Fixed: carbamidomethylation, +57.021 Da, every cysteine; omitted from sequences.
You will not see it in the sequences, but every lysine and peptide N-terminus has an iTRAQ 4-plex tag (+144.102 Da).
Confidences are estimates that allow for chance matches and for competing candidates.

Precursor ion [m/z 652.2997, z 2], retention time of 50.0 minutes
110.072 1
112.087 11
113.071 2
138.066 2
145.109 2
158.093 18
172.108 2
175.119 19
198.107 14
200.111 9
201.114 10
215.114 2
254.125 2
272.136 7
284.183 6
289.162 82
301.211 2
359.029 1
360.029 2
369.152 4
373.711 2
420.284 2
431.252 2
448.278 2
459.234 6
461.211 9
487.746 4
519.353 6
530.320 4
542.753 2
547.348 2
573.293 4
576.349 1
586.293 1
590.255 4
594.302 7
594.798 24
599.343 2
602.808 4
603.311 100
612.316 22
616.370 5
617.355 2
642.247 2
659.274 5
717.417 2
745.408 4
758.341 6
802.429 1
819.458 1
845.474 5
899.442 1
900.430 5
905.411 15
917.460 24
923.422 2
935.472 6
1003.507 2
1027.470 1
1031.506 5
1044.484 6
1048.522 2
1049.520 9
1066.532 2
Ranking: {"RFVS[Phospho]EGDGGR": "confident, 99%"}
Modified residues: phosphorylation on S4
Formula: C48[13C]3H83N17[15N]O20P
Theoretical neutral mass: 1302.5840 Da
Precursor mass error: +0.7 ppm
Organism: Mus musculus
Measured neutral mass: 1302.585 Da
Order not shown by the fragments: G6-D7
Explained peaks:
603.31 → precursor-98^2
289.16 → y3
917.46 → b7-98
175.12 → y1
158.09 → y1-17
905.41 → y9-98
112.09 → R-17 immonium
461.21 → y5
272.14 → y3-17
758.34 → y8-98
459.23 → b7-98^2
519.35 → a3
659.27 → y7-98
1031.51 → b9-98
616.37 → b4-98
590.26 → y6
745.41 → b5-98
530.32 → b3-17
487.75 → b8-98^2
431.25 → b2-17
301.21 → b1
145.11 → tag ion
215.11 → y2-17
547.35 → b3
448.28 → b2
420.28 → a2
802.43 → b6-98

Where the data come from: Origin (species): Mus musculus. Sample conditions: material: primary astrocytes; extract: singly phosphorylated peptides; fraction: 2. enzyme=trypsin. Analysis was carried out on Q Exactive.